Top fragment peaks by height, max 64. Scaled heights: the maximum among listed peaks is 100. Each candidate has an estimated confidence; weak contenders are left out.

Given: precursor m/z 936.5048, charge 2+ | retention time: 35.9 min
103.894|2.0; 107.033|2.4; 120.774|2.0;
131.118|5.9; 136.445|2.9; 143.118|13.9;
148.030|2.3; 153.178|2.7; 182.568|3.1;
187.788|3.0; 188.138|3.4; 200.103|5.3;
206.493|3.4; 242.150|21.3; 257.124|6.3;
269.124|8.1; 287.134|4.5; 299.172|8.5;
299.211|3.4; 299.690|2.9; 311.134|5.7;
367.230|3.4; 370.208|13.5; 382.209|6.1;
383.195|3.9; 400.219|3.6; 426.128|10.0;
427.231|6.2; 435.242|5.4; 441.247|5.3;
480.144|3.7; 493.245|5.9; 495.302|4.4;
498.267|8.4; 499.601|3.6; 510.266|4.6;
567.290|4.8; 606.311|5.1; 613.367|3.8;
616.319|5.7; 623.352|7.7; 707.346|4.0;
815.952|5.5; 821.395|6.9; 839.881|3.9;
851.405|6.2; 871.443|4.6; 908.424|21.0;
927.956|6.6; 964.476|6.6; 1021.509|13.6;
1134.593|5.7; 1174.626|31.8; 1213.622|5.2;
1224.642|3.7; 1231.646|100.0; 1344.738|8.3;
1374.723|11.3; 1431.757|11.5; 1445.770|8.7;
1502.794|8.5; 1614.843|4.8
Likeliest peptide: LQQASLPLLSNTNC[+57.0215]K[+57.0215]K (60%)
Measured neutral mass: 1870.995 Da
Peak assignments: 606.31 [y4] | 707.35 [y5] | 821.40 [y6] | 908.42 [y7] | 1021.51 [y8] | 1134.59 [y9] | 1231.65 [y10] | 616.32 [y10²⁺] | 1344.74 [y11] | 1431.76 [y12] | 1502.79 [y13] | 242.15 [b2] | 370.21 [b3] | 441.25 [b4] | 1213.62 [y10-H2O] | 871.44 [y15-NH3²⁺] | 510.27 [b5-H2O] | 623.35 [b6-H2O] | 200.10 [internal QA] | 257.12 [internal QQ] | 269.12 [internal QAS-H2O] | 287.13 [internal QAS] | 400.22 [internal QASL]

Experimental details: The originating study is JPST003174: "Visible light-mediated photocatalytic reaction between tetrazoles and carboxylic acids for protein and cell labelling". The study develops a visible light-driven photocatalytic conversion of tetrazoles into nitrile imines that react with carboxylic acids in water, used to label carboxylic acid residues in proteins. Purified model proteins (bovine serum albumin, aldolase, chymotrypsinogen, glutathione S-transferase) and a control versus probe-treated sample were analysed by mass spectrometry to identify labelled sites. Sample details: material: chymotrypsinogen protein. The peptides come from proteins digested with trypsin. The fragmentation method was HCD.